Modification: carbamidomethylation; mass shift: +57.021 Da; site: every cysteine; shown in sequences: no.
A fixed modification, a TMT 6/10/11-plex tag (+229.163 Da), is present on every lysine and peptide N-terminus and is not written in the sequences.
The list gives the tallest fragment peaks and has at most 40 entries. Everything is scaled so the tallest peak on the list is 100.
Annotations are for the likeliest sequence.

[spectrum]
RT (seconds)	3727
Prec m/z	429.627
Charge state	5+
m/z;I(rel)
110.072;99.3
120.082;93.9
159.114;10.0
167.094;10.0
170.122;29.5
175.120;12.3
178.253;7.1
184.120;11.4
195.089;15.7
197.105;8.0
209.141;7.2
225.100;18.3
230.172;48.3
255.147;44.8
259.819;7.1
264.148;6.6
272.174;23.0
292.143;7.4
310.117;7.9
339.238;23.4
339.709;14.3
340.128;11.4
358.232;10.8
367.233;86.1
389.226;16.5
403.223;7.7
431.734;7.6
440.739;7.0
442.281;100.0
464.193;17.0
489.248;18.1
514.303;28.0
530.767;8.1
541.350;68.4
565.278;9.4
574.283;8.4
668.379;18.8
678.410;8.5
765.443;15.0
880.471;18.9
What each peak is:
imm H	110.072
imm F	120.082
int(GH-28)	167.094
y1	175.120
b1^2	184.120
int(GH)	195.089
int(SH-28)	197.105
int(SH)	225.100
intact tag	230.172
y2-17	255.147
y2	272.174
int(PGH)	292.143
int(HGD)	310.117
a1	339.238
y6^2	339.709
int(DSH)	340.128
b1	367.233
b5^2	403.223
b6^2	431.734
y8^2	440.739
y4	442.281
int(PGHGD)	464.193
b7^2	489.248
b2	514.303
b8-18^2	530.767
y5	541.350
b9-18^2	574.283
b4	668.379
y6	678.410
y7	765.443
y8	880.471
Match: HFPGHGDTSVDSHVGLPR (confidence 0.99)
Modified residues: only the fixed ones; Monoisotopic mass: 2143.0762 Da; Intensity explained: 89%; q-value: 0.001; Species: Desulfitobacterium hafniense; Order not shown by the fragments: P3-G4, T8-V10, G15-L16

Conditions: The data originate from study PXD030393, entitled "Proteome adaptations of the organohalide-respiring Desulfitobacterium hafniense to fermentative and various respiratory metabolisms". The sample originates from Desulfitobacterium hafniense DCB-2. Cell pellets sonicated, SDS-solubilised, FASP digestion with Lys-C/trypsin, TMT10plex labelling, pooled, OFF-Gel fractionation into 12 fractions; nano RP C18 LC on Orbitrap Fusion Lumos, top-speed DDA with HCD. Sample details: strain: DCB-2; material: cells; extract: OFF-Gel peptide fraction; fraction: 08. Digestion was done with trypsin. The peptide ions were fragmented by HCD; the mass spectrometer was Orbitrap Fusion Lumos.